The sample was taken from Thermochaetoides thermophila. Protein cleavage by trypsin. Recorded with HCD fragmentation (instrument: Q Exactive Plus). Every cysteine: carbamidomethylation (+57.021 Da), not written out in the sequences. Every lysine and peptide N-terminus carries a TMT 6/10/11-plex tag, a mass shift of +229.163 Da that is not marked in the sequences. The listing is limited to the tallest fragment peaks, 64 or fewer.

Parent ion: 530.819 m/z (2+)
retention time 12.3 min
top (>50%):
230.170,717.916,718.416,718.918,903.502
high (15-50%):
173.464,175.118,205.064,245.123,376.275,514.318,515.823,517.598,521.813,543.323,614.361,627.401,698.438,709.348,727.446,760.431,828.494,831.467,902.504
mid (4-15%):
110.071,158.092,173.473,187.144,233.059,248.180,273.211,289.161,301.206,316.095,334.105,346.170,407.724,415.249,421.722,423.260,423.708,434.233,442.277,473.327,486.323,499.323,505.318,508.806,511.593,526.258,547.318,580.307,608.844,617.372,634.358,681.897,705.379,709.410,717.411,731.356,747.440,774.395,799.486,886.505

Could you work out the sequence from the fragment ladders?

Precursor: m/z 530.819; charge: 2+; neutral mass: 1059.623 Da.

Reading from the C-terminal end, the y series starts at water plus a proton (19.018):
y1 175.118: +156.100 = R
y? 434.233: +259.115 = possibly C(+57.02) + V, or M + Q
y? 547.318: +113.085 = L/I
y? 760.431: +213.113 = possibly G + R, or N + V
How far from the last y ion to MH+? 300.20 = A with the terminal +229.16

b series (read from the N-terminus; start 1.007, a proton):
b1 301.206: +300.199 = A with the terminal +229.16
b2 415.249: +114.043 = N
b3 514.318: +99.069 = V
b4 627.401: +113.083 = L/I
b5 698.438: +71.037 = A
b6 799.486: +101.048 = T
From the final b ion to the full peptide (MH+, water subtracted): 243.13 = possibly R + S

From b 799.486, y 175.118 and the neutral mass: 87.03 = S

Sequence matched: ANVLATSR (theoretical mass 1059.624 Da). The steps do not tell L from I, so the letters chosen there are not shown by the ladders.

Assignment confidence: 0.99
Fragment assignments: 158.092: y1-NH3, 175.118: y1, 230.170: tag ion, 245.123: y2-NH3, 273.211: a1, 301.206: b1, 346.170: y3-NH3, 415.249: b2, 434.233: y4, 486.323: a3, 514.318: b3, 521.813: p-H2O++, 547.318: y5, 627.401: b4, 698.438: b5, 760.431: y7, 799.486: b6